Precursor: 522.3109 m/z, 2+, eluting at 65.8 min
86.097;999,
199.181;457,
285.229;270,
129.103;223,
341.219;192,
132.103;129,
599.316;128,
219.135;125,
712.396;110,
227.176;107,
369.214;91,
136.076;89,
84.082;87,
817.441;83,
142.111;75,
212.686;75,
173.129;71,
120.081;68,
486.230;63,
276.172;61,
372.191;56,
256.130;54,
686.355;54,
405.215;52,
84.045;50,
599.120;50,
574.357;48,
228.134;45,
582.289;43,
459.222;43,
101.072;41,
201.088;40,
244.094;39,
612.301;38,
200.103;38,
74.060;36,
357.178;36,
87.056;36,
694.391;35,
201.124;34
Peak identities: immonium E-18 = 84.05 | immonium K-17 = 84.08 | immonium L/I = 86.10 | immonium N = 87.06 | y1 = 132.10 | a2 = 199.18 | y2-18 = 201.12 | y2 = 219.14 | b2 = 227.18 | internal-LN = 228.13 | internal-NE = 244.09 | b3 = 341.22 | internal-LNE = 357.18 | internal-NEK = 372.19 | internal-NEKN = 486.23 | y5 = 574.36 | b6-18 = 694.39 | b6 = 712.40 | y7 = 817.44
Matches:
#1 LLNEKNISL: 0.99
PTMs: none
Chemical formula: C46H82N12O15
Calculated mass: 1042.6023 Da
Precursor error: +4.8 ppm
Explained intensity: 63%
Species: Homo sapiens

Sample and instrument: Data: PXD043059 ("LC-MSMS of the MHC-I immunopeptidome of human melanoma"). This sample is of Homo sapiens origin. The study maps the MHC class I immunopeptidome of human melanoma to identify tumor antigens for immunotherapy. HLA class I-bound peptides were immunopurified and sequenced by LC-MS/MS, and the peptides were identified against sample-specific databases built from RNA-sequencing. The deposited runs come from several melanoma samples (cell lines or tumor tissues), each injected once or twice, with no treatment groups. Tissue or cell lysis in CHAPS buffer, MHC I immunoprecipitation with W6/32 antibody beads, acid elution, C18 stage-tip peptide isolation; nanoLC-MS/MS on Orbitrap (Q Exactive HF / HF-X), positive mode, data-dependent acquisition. Conditions of this sample: extract: MHC class I immunoprecipitated peptides. The analysis was done without digesting the sample with a protease.